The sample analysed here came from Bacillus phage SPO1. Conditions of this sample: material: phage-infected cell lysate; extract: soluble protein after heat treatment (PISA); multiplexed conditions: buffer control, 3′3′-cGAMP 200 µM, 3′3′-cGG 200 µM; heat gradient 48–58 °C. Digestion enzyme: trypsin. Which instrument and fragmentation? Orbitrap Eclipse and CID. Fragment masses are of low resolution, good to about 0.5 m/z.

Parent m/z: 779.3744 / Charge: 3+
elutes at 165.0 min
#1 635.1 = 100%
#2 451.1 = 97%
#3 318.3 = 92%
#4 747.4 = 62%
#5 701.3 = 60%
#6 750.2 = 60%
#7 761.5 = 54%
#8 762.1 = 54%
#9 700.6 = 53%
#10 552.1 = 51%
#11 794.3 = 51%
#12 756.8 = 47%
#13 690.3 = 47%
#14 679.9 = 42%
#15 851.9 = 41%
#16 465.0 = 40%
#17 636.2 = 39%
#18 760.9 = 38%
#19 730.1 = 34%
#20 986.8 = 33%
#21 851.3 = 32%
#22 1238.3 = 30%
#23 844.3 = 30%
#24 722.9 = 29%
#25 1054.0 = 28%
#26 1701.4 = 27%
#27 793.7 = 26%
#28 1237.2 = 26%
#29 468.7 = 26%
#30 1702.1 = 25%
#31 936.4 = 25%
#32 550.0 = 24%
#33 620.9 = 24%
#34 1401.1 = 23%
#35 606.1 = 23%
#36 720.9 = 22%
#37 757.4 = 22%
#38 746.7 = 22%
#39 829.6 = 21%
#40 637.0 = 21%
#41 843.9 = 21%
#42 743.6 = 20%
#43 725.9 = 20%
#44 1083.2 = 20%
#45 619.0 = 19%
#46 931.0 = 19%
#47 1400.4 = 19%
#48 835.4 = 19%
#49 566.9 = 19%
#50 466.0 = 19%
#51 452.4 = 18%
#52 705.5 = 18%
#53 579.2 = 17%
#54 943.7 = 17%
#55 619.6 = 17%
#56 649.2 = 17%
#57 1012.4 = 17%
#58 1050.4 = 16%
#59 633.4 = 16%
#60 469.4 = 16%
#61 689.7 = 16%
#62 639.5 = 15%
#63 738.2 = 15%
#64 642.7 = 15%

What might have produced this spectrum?
1) [TMTpro]-WDDGSEGWYWDPSK[TMTpro], 99%

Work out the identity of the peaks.
  318.3 y3 2+
  451.1 y1
  468.7 y5 2+
  606.1 b2
  619.0 b8 2+
  635.1 y3
  636.2 y3 isotope
  701.3 b9 2+
  750.2 y4
  794.3 b10 2+
  851.3 b11 2+
  936.4 y5
  943.7 b13 2+
  1237.2 b8
  1400.4 b9
  1701.4 b11

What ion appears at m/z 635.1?
The ion observed at m/z 635.1 is y3. It represents the last 3 residues (PSK), charge 1+.

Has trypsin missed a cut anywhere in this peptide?
The peptide contains none.

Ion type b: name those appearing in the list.
b2, b8, b9, b10, b11 and b13.